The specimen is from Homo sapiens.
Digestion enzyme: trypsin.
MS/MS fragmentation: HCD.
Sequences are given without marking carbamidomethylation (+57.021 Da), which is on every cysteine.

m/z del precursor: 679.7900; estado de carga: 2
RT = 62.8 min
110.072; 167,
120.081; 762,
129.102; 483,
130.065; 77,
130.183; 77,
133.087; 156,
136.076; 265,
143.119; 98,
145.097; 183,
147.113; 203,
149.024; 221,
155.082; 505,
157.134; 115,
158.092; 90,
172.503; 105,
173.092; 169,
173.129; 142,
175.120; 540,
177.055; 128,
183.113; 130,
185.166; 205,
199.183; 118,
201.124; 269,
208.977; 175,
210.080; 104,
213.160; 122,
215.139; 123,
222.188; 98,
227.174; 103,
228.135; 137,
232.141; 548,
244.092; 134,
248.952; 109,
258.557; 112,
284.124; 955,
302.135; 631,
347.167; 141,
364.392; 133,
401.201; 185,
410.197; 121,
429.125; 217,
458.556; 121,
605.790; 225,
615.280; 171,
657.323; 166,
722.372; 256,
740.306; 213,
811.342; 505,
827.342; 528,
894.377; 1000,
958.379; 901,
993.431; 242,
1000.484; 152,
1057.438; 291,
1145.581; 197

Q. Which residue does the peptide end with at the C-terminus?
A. Arginine (R)

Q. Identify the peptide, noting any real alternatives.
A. {"ATEVM[Oxidation]ADMFDGR": 0.95}

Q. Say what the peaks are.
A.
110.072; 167 [?],
120.081; 762 [F immonium],
129.102; 483 [?],
130.065; 77 [?],
130.183; 77 [?],
133.087; 156 [?],
136.076; 265 [?],
143.119; 98 [?],
145.097; 183 [a2],
147.113; 203 [?],
149.024; 221 [?],
155.082; 505 [b2-H2O],
157.134; 115 [?],
158.092; 90 [y1-NH3],
172.503; 105 [?],
173.092; 169 [b2],
173.129; 142 [?],
175.120; 540 [y1],
177.055; 128 [?],
183.113; 130 [?],
185.166; 205 [?],
199.183; 118 [?],
201.124; 269 [?],
208.977; 175 [?],
210.080; 104 [?],
213.160; 122 [?],
215.139; 123 [?],
222.188; 98 [?],
227.174; 103 [?],
228.135; 137 [?],
232.141; 548 [y2],
244.092; 134 [?],
248.952; 109 [?],
258.557; 112 [?],
284.124; 955 [b3-H2O],
302.135; 631 [b3],
347.167; 141 [y3],
364.392; 133 [?],
401.201; 185 [b4],
410.197; 121 [?],
429.125; 217 [?],
458.556; 121 [?],
605.790; 225 [?],
615.280; 171 [?],
657.323; 166 [?],
722.372; 256 [?],
740.306; 213 [y6],
811.342; 505 [y7],
827.342; 528 [?],
894.377; 1000 [y8-CH4SO],
958.379; 901 [y8],
993.431; 242 [?],
1000.484; 152 [?],
1057.438; 291 [y9],
1145.581; 197 [?]

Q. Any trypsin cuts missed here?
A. There are none.

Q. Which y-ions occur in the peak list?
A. y1, y2, y3, y6, y7, y8 and y9.

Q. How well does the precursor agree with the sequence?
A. The computed m/z is 679.7894; the error is therefore +0.9 ppm.